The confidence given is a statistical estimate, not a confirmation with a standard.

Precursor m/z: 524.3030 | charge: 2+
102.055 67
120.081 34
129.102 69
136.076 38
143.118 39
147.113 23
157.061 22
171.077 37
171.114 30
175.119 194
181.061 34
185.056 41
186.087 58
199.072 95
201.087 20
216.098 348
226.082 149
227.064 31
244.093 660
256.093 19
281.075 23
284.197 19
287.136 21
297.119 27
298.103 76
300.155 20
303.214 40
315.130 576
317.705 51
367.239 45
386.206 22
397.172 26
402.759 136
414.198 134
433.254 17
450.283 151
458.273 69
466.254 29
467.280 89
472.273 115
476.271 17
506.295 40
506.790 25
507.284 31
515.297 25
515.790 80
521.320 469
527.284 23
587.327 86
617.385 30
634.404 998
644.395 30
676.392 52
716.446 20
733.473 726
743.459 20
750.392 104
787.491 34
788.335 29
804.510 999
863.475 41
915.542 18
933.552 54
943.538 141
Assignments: 175.119 (y1+ +R), 303.214 (y2+ +K), 450.283 (y3+ +F), 521.320 (y4+ +A), 634.404 (y5+ +L), 317.705 (y5++), 733.473 (y6+ +V), 367.239 (y6++), 804.510 (y7+ +A), 402.759 (y7++), 933.552 (y8+ +E), 467.280 (y8++), 244.093 (b2+ +NE), 315.130 (b3+ +A), 414.198 (b4+ +V), 527.284 (b5+ +L), 433.254 (y3-NH3+), 716.446 (y6-NH3+), 915.542 (y8-H2O+), 458.273 (y8-H2O++), 226.082 (b2-H2O+), 227.064 (b2-NH3+), 297.119 (b3-H2O+), 298.103 (b3-NH3+), 397.172 (b4-NH3+), 216.098 (a2+), 287.136 (a3+), 386.206 (a4+), 515.297 (precursor-H2O++), 515.790 (precursor-NH3++), 143.118 (int(AV-CO)), 171.114 (int(AV)), 201.087 (int(EA)), 284.197 (int(AVL)), 300.155 (int(EAV)), 102.055 (imm. E), 120.081 (imm. F)
ID: NEAVLAFKR (99%)
PTMs: none | Elemental formula: C47H78N14O13 | Precursor error: +4.0 ppm | Cleavages seen: 8 of 8 | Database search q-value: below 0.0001 | From protein: Alpha amylase catalytic region (Celly_2422, F0RHH3) | Location: 411-419 | Precursor neutral mass: 1046.591 Da | Order taken from the database: none

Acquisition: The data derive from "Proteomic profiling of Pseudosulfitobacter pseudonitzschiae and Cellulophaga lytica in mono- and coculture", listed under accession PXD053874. Species in the dataset: Cellulophaga lytica and Pseudosulfitobacter pseudonitzschiae. Recorded for this sample: material: cells from agar colonies; medium: RMAR agar (1.2% agar). Proteins were cut into peptides with trypsin. Instrument: Orbitrap Exploris 480; fragmentation: HCD.